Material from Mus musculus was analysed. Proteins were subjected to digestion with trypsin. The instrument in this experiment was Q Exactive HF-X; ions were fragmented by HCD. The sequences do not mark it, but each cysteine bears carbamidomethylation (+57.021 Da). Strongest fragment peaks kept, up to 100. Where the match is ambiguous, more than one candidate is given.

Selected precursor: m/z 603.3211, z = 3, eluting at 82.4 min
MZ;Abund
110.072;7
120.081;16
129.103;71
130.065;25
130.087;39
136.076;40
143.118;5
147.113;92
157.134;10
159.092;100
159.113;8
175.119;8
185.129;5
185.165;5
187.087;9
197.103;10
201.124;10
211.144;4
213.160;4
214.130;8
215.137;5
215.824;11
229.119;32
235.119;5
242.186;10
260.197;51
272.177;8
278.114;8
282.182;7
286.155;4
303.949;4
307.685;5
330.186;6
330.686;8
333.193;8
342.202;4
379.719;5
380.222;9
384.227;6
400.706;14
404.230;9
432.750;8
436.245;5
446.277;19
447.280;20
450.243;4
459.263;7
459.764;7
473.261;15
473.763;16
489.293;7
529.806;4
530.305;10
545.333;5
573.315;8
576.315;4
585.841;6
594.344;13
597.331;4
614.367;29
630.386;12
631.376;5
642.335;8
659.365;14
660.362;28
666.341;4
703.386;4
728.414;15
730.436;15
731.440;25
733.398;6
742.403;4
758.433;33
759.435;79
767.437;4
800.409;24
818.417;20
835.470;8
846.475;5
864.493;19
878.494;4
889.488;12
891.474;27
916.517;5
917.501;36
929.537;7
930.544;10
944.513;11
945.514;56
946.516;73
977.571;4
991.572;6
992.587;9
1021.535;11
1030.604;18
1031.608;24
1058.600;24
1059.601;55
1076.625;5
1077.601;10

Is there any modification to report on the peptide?
No, none.

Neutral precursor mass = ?
1806.941 Da = 3 × (m/z − 1.00728).

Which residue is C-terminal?
Lysine (K)

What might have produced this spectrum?
RPVGYSASVYNPLAWK
Confidence: 99%

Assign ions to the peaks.
159.092 = imm W, 147.113 = y1, 129.103 = y1-H2O, 136.076 = imm Y, 130.087 = y1-NH3, 614.367 = y5, 891.474 = y7, 800.409 = b8-H2O, 818.417 = b8, 728.414 = y6, 400.706 = b8-H2O^2+, 404.230 = y3, 333.193 = y2, 573.315 = b5, 642.335 = b6-H2O, 282.182 = PLA internal, 307.685 = y5^2+, 450.243 = b9-H2O^2+